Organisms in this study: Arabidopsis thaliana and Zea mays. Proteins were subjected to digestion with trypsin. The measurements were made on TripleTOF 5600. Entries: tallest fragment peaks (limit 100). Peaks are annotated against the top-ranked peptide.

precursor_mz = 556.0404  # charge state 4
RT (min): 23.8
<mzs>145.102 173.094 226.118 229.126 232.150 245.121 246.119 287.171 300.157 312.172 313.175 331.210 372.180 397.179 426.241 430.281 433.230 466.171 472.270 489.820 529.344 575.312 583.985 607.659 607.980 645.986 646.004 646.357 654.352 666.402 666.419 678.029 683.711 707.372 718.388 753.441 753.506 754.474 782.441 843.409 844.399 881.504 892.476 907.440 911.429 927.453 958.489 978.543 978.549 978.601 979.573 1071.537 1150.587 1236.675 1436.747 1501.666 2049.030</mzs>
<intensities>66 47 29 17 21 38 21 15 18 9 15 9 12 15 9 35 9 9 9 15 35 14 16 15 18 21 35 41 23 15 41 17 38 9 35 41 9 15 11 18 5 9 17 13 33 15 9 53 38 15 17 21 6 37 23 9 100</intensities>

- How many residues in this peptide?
  It contains 23 residues.

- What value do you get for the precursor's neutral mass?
  2220.132 Da, obtained as 4 × (m/z − 1.00728).

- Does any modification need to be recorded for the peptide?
  No, nothing to report.

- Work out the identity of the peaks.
  y2: 232.150
y3: 331.210
y4: 430.281
y5: 529.344
y6: 666.402
y7: 753.441
y8: 881.504
y9: 978.549
y11^2: 575.312
y12: 1236.675
y13^2: 654.352
y15^2: 718.388
y16^2: 782.441
y18^3: 583.985
y19^3: 607.659
y20^3: 645.986
y21: 2049.030
y21^3: 683.711
y22^3: 707.372
b2: 173.094
b9: 843.409
a2: 145.102
int(PQ): 226.118
int(ALD): 300.157
b9 iso1: 844.399

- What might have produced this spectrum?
  TALDAADKGAASGNPQSHVVVGR 0.99

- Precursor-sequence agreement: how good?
  A theoretical m/z of 556.0385 puts the error at +3.5 ppm.

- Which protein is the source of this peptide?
  Glycosyltransferases (Os06g0687900_3, A0A3L6EMK6, Zea mays), residues 133 to 155.